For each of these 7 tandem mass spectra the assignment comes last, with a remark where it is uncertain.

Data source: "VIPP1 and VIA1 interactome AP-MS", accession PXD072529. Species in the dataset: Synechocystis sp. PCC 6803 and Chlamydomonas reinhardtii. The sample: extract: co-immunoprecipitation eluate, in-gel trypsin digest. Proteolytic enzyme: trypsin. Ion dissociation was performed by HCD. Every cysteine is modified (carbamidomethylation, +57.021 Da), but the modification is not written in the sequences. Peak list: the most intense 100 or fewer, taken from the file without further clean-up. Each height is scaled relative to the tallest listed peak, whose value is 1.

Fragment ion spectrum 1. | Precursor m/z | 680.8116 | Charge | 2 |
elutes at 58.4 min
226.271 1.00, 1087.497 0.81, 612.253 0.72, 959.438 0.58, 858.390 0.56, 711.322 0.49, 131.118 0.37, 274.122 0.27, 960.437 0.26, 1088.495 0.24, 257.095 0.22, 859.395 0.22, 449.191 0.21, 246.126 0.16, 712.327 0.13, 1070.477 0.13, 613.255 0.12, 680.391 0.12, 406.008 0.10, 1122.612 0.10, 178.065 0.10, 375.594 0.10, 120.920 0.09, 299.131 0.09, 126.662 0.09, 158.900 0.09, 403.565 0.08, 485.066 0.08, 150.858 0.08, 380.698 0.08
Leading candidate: unknown

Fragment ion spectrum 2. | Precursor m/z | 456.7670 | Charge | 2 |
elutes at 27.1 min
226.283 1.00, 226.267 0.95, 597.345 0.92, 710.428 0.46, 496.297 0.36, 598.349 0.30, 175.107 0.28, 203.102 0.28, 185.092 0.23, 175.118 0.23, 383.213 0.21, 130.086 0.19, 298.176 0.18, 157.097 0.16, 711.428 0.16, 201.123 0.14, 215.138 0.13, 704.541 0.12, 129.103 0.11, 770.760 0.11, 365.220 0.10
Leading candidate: TTITIAHR, 0.95
Peak assignments: 175.107 (a2); 175.118 (y1); 185.092 (b2-18); 203.102 (b2); 215.138 (int. TI); 298.176 (b3-18); 383.213 (y3); 496.297 (y4); 597.345 (y5); 598.349 (y5 iso1); 710.428 (y6); 711.428 (y6 iso1)

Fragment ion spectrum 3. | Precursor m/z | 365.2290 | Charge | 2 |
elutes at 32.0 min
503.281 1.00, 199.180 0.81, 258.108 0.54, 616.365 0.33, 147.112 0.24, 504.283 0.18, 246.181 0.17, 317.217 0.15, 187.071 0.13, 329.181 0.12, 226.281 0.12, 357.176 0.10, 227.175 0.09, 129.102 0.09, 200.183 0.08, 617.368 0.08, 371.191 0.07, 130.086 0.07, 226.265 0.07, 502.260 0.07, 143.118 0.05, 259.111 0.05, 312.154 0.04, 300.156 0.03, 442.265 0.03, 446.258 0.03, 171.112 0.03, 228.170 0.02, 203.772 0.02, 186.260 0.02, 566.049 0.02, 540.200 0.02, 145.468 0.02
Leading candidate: LIGEAVK, 0.98
Species: Chlamydomonas reinhardtii
Peak assignments: 129.102 (y1-18); 130.086 (y1-17); 143.118 (int. IG-28); 147.112 (y1); 171.112 (int. IG); 187.071 (int. GE); 199.180 (a2); 200.183 (a2 iso1); 227.175 (b2); 228.170 (y2-18); 246.181 (y2); 258.108 (int. GEA); 259.111 (int. GEA iso1); 300.156 (int. IGE); 317.217 (y3); 357.176 (int. GEAV); 371.191 (int. IGEA); 446.258 (y4); 503.281 (y5); 504.283 (y5 iso1); 616.365 (y6); 617.368 (y6 iso1)

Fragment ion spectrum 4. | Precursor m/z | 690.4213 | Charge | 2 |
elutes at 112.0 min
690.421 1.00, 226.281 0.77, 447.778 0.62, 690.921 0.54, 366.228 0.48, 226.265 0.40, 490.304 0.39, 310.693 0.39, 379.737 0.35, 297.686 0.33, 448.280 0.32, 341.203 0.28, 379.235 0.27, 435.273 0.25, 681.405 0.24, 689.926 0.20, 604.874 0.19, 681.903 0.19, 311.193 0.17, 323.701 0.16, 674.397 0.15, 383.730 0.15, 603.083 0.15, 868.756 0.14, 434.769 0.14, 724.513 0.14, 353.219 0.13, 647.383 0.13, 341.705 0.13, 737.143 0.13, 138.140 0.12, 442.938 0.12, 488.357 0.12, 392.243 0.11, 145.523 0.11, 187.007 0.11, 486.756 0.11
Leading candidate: unidentified

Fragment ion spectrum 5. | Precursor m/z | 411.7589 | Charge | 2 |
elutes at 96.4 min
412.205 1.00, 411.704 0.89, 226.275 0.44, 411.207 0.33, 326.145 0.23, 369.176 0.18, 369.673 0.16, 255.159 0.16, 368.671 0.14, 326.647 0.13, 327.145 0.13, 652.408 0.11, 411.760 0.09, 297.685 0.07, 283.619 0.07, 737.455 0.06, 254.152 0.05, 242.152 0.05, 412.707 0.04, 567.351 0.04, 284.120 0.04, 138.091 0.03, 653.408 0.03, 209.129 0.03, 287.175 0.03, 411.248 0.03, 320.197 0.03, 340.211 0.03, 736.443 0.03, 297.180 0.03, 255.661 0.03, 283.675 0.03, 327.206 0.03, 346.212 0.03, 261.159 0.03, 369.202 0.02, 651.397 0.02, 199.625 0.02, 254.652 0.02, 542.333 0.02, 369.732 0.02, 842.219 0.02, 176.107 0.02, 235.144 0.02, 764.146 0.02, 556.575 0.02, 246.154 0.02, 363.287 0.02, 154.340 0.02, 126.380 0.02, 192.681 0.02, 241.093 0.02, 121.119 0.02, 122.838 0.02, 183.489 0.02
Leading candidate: unassigned

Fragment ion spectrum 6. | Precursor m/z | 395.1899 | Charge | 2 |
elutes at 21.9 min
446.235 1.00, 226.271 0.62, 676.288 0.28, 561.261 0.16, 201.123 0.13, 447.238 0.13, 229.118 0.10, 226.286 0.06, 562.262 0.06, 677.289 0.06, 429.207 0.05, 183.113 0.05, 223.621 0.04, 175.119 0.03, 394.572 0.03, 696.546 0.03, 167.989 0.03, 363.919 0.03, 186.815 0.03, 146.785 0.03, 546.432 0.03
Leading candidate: unknown

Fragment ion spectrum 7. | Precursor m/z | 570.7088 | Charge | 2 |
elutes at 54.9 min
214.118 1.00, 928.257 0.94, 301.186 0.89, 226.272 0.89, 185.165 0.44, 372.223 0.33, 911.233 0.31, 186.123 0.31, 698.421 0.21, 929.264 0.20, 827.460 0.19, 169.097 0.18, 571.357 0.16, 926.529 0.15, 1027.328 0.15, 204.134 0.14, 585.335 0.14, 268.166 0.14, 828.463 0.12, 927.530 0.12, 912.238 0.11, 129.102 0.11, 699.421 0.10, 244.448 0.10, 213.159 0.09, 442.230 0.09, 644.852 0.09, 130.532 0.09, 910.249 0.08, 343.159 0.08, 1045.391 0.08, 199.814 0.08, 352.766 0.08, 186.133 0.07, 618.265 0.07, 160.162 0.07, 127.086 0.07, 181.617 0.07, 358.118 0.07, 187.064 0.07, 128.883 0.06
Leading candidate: not identified